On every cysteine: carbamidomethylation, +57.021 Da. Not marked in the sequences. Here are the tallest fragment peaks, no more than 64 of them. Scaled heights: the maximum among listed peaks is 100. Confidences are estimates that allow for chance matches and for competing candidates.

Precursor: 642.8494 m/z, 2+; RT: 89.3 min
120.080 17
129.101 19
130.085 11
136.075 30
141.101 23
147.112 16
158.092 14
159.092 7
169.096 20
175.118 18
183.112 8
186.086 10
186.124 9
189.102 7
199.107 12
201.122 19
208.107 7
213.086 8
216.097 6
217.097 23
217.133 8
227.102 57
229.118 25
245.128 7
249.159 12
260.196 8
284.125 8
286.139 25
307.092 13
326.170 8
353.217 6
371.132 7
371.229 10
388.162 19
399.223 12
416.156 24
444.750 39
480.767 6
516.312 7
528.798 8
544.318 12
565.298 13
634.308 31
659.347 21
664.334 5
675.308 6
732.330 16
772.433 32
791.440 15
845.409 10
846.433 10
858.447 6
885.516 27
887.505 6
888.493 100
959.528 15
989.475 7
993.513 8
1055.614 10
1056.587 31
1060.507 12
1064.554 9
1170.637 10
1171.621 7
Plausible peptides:
1. IDPAPFQLVER (prob. 0.99)
Modified residues: none
Molecular formula: C59H93N15O17
Calculated mass: 1283.6874 Da
Precursor error: -2.4 ppm
Protein match: Chloride channel protein 2 (CLCN2, P51788)
Residues whose order the peaks leave open: I1-D2, F6-Q7, L8-E10
Peak labels:
ion	m/z
imm. F	120.08
y1-NH3	158.09
y1	175.12
a2	201.12
b2	229.12
int DPA	284.13
b3	326.17
y7^2	444.75
y4	516.31
y9^2	528.80
y6	791.44
y7	888.49
y8	959.53
y9	1056.59
Likely co-fragmented peptide: IDGLLIDQIQR, charge 2, m/z 642.37; its peaks: b3 286.14, b4 399.22, y4 544.32, y5 659.35, y6 772.43, y7 885.52, y9 1055.61

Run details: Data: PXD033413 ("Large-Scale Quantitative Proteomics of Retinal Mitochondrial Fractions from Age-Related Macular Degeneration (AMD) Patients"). The sample under study is from Homo sapiens. Experimental condition: material: retinal pigment epithelium, organelle-enriched fraction; clinical group: no AMD (Minnesota Grading System stage 1). Cleaved with trypsin. MS used: Orbitrap Fusion Lumos.